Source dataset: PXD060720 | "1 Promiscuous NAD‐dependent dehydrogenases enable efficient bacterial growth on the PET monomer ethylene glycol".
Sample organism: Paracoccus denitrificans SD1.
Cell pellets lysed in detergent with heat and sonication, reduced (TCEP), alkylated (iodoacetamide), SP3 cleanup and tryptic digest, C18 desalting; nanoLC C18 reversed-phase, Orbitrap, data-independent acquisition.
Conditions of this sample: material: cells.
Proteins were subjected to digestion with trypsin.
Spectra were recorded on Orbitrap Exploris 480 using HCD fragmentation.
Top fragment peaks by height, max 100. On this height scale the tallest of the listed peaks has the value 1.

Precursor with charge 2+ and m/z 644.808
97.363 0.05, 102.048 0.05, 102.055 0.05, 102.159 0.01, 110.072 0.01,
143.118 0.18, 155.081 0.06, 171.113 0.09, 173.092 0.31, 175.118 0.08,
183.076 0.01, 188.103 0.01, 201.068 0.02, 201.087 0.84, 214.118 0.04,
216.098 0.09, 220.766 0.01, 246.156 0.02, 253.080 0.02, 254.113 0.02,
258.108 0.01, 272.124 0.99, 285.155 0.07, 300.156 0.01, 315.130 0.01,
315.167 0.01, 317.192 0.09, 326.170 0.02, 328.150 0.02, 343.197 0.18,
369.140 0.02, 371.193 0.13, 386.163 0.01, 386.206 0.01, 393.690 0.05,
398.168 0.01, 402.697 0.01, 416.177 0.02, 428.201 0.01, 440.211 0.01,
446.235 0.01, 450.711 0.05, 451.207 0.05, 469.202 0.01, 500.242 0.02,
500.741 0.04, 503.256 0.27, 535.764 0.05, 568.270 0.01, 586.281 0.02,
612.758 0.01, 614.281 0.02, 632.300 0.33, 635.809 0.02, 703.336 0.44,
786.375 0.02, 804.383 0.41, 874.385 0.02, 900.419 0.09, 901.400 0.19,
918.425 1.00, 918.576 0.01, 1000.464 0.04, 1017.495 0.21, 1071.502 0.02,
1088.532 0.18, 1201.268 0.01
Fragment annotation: 918.425 -> y9, 272.124 -> b3, 201.087 -> b2, 703.336 -> y7, 804.383 -> y8, 632.300 -> y6, 173.092 -> a2, 503.256 -> y5, 1017.495 -> y10, 901.400 -> y9-NH3, 143.118 -> int(AV-CO), 1088.532 -> y11, 343.197 -> a4, 371.193 -> b4, 317.192 -> y3, 900.419 -> y9-H2O, 216.098 -> int(NT), 171.113 -> int(AV), 175.118 -> y1, 285.155 -> int(AVN), 451.207 -> y9-NH3++, 102.055 -> imm(E), 450.711 -> y9-H2O++, 393.690 -> y8-H2O++, 535.764 -> y11-H2O++, 214.118 -> int(VN), 500.741 -> y10-NH3++, 1000.464 -> y10-NH3, 254.113 -> b3-H2O, 1071.502 -> y11-NH3, 635.809 -> prec-H2O++, 500.242 -> y10-H2O++, 416.177 -> int(NTAE), 246.156 -> y2, 586.281 -> b6, 568.270 -> b6-H2O, 188.103 -> int(NT-CO), 315.167 -> int(VNT), 386.206 -> int(AVNT), 258.108 -> int(AEG), 446.235 -> y4, 183.076 -> b2-H2O, 402.697 -> y8++, 300.156 -> int(EAV)
Top candidate: AEAVNTAEGEAAR (0.99)
Mods: none
Cleavages seen: 11 of 12
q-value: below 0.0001
Protein's organism: Paracoccus denitrificans
Observed mass: 1287.601 Da